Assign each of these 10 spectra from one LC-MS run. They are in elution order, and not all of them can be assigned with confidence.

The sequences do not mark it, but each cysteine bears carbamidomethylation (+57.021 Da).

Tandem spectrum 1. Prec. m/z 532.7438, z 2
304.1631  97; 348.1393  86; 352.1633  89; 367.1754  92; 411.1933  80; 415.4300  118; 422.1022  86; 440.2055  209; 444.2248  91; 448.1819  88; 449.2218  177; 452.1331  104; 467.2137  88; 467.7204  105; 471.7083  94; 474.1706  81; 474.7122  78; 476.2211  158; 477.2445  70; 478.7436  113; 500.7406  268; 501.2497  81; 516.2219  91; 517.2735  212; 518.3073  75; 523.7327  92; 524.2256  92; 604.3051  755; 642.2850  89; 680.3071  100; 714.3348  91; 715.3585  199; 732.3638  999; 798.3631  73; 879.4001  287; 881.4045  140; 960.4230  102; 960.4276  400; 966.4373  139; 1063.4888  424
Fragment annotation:
* 304.16 = y2
* 440.21 = y8 2+
* 467.21 = y9-NH3 2+
* 500.74 = p-CH4SO 2+
* 517.27 = y5
* 524.23 = p-NH3 2+
* 604.31 = y6
* 732.36 = y7
* 879.40 = y8
Best hit: NAM[Oxidation]QSAAAER
Probability correct: 0.99
Other candidates: none found
Modified residues: oxidation on M3
Bond coverage: 5 of 9
Source protein: Dcp, peptidyl-dipeptidase Dcp (dcp, Q578Z9)
Organism: Brucella abortus

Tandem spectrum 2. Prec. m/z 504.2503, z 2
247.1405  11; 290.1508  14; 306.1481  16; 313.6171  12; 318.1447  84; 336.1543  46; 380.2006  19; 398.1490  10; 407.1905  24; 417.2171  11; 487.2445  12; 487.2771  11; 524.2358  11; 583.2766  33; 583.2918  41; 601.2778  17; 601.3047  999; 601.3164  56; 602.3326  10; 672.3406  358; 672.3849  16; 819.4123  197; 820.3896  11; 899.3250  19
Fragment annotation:
* 318.14 = b3-H2O
* 336.15 = b3
* 407.19 = b4
* 417.22 = y3
* 583.29 = y5-H2O
* 601.30 = y5
* 672.34 = y6
* 819.41 = y7
Best hit: TSFAPSQNR
Probability correct: 0.99
Other candidates: none found
Modified residues: none
Bond coverage: 4 of 8
Source protein: Heme transporter BhuA (bhuA, Q576D7)
Organism: Brucella abortus

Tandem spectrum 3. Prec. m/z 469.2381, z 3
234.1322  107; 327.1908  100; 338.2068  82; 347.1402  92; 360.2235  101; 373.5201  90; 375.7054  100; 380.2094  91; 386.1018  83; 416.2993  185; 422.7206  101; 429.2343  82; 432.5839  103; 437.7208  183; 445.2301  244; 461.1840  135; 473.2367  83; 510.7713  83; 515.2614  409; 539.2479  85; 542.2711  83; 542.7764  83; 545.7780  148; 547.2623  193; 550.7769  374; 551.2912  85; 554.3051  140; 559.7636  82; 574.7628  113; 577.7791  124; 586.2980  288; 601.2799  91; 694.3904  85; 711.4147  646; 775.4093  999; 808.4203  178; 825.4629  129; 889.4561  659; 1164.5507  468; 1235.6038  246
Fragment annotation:
* 347.14 = AAGM[Oxidation] internal
* 416.30 = y3
* 445.23 = y7 2+
* 515.26 = y9-CH4SO 2+
* 547.26 = y9 2+
* 711.41 = y6-CH4SO
* 775.41 = y6
* 825.46 = y7-CH4SO
* 889.46 = y7
* 1164.55 = y10
* 1235.60 = y11
Best hit: AVAAGM[Oxidation]NPM[Oxidation]DLKR
Probability correct: 0.99
Other candidates: none found
Modified residues: oxidation on M6 and oxidation on M9
Bond coverage: 6 of 12
Source protein: Chaperonin GroEL (groEL, P0CB35)
Organism: Brucella abortus

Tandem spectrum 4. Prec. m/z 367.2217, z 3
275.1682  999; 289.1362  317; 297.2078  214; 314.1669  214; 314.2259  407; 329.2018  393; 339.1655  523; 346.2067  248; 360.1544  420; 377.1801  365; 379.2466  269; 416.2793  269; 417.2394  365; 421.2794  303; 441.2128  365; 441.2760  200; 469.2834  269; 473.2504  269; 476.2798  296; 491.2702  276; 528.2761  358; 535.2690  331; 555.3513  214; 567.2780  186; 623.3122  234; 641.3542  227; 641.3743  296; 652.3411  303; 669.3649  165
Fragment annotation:
* 275.17 = y3
* 346.21 = y4
* 417.24 = y5
* 441.28 = b4
* 528.28 = y6-H2O
* 641.35 = y7-H2O
Best hit: IKAQLEAAGAK
Probability correct: 0.90
Other candidates: none found
Modified residues: none
Bond coverage: 4 of 10
Source protein: Large ribosomal subunit protein bL12 (rplL, P0A470)
Organism: Brucella abortus

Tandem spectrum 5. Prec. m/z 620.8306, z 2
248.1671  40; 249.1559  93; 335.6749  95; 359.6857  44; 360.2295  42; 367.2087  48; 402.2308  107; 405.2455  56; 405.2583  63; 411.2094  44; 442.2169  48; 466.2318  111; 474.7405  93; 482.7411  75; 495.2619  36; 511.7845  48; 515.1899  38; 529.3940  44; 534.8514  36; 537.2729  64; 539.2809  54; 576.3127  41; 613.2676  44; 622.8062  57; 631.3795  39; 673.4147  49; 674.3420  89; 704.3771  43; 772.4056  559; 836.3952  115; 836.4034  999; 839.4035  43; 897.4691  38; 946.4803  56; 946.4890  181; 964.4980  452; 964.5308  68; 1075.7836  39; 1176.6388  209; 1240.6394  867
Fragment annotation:
* 249.16 = a2
* 405.25 = b3
* 466.23 = y4
* 537.27 = y5
* 704.38 = b6
* 772.41 = y8-CH4SO
* 836.40 = y8
* 946.49 = y9-H2O
* 964.50 = y9
* 1240.64 = p
Best hit: YLKPAMAAM[Oxidation]TK
Probability correct: 0.90
Other candidates: none found
Modified residues: oxidation on M9
Bond coverage: 4 of 10
Source protein: Fructose-1,6-bisphosphate aldolase (fbaA, Q578Z2)
Organism: Brucella abortus

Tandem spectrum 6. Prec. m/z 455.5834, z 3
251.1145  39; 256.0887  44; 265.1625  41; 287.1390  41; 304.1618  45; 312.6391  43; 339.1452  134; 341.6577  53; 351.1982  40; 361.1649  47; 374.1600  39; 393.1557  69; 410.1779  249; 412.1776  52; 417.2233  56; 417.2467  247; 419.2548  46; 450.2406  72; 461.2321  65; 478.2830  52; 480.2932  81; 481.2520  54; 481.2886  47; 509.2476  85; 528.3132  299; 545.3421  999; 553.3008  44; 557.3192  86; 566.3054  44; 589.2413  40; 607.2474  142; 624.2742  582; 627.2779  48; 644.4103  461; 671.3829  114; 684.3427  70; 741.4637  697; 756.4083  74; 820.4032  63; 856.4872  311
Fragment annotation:
* 287.14 = y2-NH3
* 304.16 = y2
* 312.64 = b6 2+
* 339.15 = b3
* 361.16 = b7 2+
* 393.16 = b4-NH3
* 410.18 = b4
* 417.25 = y3
* 478.28 = y8 2+
* 481.25 = a5
* 509.25 = b5
* 528.31 = y4-NH3
* 545.34 = y4
* 557.32 = y10 2+
* 607.25 = b6-NH3
* 624.27 = b6
* 644.41 = y5
* 741.46 = y6
* 820.40 = b8
* 856.49 = y7
Best hit: HNSAVDPVKLER
Probability correct: 0.99
Other candidates: none found
Modified residues: none
Bond coverage: 9 of 11
Source protein: PepS, aminopeptidase (pepS, Q57AB6)
Organism: Brucella abortus

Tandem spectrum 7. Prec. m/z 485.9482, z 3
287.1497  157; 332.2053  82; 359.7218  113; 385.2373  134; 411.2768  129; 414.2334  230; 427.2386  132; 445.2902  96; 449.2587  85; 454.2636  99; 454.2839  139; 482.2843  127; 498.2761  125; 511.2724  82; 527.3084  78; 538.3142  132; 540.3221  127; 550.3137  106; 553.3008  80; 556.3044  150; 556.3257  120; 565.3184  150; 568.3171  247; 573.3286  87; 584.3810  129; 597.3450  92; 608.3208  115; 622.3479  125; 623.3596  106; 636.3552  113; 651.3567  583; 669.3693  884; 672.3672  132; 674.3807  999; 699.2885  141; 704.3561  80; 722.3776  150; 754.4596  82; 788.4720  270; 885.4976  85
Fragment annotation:
* 385.24 = y7-H2O 2+
* 540.32 = a6
* 550.31 = b6-H2O
* 556.30 = y5-NH3
* 568.32 = b6
* 573.33 = y5
* 651.36 = b7-H2O
* 669.37 = b7
* 674.38 = y6
Best hit: RPVGASTITQQVAK
Probability correct: 0.90
Other candidates: none found
Modified residues: none
Bond coverage: 4 of 13
Source protein: Penicillin-binding protein 1A (BruAb1_0926, Q57DJ4)
Organism: Brucella abortus

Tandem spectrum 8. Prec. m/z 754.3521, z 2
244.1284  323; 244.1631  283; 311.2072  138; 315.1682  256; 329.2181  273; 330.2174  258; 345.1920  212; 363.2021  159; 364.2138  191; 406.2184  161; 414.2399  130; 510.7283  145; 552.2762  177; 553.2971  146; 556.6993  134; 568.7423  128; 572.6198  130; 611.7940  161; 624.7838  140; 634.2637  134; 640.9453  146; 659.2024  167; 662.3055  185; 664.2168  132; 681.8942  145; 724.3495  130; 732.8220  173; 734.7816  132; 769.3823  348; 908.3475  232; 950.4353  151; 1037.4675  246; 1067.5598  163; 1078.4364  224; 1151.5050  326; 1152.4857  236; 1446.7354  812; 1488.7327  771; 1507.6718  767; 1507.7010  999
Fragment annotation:
* 244.13 = b3
* 244.16 = y2
* 414.24 = b5
* 510.73 = y9-NH3 2+
* 950.44 = y8
* 1037.47 = y9
* 1151.51 = y11
Best hit: VSGIGGSQDNSFDPK
Probability correct: 0.90
Other candidates: none found
Modified residues: none
Bond coverage: 6 of 14
Source protein: Bacterial surface antigen (D15) domain-containing protein (BruAb1_0048, Q57FW8)
Organism: Brucella abortus

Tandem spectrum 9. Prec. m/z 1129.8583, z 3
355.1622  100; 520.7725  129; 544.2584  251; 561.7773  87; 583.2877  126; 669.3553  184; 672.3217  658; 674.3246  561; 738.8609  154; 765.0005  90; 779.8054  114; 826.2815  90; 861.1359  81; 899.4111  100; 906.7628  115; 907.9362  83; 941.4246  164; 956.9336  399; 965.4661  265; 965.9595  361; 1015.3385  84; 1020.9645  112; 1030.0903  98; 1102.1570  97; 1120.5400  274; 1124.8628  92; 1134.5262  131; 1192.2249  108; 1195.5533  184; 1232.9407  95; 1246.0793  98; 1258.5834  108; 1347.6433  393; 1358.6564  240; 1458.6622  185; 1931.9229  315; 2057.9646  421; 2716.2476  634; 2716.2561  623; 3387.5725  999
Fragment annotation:
* 355.16 = QPE internal
* 544.26 = b5
* 669.36 = y6
* 672.32 = b6
* 674.32 = y12 2+
* 907.94 = y16-H2O 2+
* 956.93 = y17-NH3 2+
* 965.47 = y17 2+
* 965.96 = y17 2+ isotope
* 1020.96 = y18-NH3 2+
* 1347.64 = y12
* 1458.66 = b13
* 2057.96 = y18
* 2716.25 = y24
* 3387.57 = p
Best hit: VSEEVQPETTTEQPEEVQPEPEPEPQPEAK
Probability correct: 0.60
Other candidates: none found

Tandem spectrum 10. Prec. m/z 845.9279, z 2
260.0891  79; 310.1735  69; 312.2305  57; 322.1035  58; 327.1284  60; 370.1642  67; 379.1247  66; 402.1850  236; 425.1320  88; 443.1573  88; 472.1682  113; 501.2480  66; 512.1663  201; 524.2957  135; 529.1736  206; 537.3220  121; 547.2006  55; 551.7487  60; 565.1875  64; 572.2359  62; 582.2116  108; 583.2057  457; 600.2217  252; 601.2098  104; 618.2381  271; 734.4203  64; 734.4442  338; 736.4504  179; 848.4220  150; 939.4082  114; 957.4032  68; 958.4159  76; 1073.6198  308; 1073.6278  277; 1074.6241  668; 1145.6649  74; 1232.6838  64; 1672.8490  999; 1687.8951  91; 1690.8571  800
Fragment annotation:
* 310.17 = y2
* 327.13 = b3-H2O
* 537.32 = y9 2+
* 547.20 = b5
* 600.22 = b6-H2O
* 601.21 = b6-NH3
* 618.24 = b6
* 734.44 = y6
* 939.41 = b9-H2O
* 957.40 = b9
* 1073.63 = y9
* 1690.86 = p
Best hit: QSEDSAPEIPITIYK
Probability correct: 0.90
Other candidates: none found
Modified residues: none
Bond coverage: 4 of 14
Source protein: Metallo-beta-lactamase family protein (BruAb1_0831, Q57DT6)
Organism: Brucella abortus

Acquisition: The origin of the sample is Brucella abortus. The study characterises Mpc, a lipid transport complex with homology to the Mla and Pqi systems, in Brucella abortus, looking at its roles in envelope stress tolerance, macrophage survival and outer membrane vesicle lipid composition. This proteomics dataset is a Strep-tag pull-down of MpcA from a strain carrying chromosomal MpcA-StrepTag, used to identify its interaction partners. Cells lysed with DDM buffer and sonicated; avidin blocking; MpcA-StrepTag affinity purification on MagStrep XT beads; FASP tryptic digestion; LC-MS/MS on a timsTOF Pro. Sample details: material: cell lysate; extract: Strep-tag affinity pull-down of MpcA (MagStrep XT beads). Digestion of the proteins employed trypsin. Tandem mass spectra were obtained on timsTOF Pro.